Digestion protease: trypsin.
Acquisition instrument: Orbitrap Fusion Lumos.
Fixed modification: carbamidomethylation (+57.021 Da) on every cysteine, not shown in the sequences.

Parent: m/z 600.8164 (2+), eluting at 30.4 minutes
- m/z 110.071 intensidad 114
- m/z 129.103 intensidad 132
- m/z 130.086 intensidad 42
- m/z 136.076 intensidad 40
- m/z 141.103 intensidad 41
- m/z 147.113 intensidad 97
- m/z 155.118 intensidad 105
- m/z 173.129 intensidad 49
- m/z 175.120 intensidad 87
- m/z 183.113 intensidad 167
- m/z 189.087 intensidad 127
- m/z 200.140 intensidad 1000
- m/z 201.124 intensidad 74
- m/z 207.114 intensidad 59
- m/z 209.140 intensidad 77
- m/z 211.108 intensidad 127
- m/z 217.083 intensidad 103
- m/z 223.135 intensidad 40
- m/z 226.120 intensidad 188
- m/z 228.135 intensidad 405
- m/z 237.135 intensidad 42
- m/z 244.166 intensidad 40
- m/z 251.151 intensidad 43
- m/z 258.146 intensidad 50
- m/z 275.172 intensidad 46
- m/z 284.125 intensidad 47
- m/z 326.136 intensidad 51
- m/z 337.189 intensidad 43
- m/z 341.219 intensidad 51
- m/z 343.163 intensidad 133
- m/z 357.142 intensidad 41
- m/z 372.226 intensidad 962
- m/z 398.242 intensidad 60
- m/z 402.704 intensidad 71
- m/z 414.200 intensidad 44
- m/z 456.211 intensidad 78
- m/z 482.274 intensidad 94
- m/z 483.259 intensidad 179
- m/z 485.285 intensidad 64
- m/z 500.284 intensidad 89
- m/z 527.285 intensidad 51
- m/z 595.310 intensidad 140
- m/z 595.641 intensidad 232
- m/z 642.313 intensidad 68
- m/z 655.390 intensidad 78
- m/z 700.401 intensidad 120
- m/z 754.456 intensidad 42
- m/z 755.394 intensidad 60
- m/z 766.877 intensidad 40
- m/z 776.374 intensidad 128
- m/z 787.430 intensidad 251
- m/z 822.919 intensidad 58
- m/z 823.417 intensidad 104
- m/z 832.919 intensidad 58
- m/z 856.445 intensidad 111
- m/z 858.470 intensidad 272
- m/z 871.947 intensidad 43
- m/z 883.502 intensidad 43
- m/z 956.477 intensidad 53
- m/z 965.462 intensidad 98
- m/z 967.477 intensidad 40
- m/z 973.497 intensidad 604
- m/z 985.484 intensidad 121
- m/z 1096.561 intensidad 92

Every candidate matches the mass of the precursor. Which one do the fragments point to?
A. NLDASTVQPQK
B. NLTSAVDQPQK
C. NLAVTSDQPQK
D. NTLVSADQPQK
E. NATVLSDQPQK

A
Ion types: b and y; matched: 11 for A, 6 for B, 7 for C, 4 for D and 4 for E.

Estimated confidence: 0.99
Annotation: 200.140 a2, 372.226 y3, 973.497 y9, 228.135 b2, 858.470 y8, 787.430 y7, 226.120 internal-QP, 483.259 y4-NH3, 183.113 internal-TV-H2O, 343.163 b3, 129.103 y1-H2O, 211.108 b2-NH3, 189.087 internal-ST, 700.401 y6, 147.113 y1, 482.274 y4-H2O, 500.284 y4, 201.124 internal-TV, 956.477 y9-NH3, 326.136 b3-NH3, 258.146 y2-NH3, 173.129 internal-TV-CO, 275.172 y2, 414.200 b4, 130.086 y1-NH3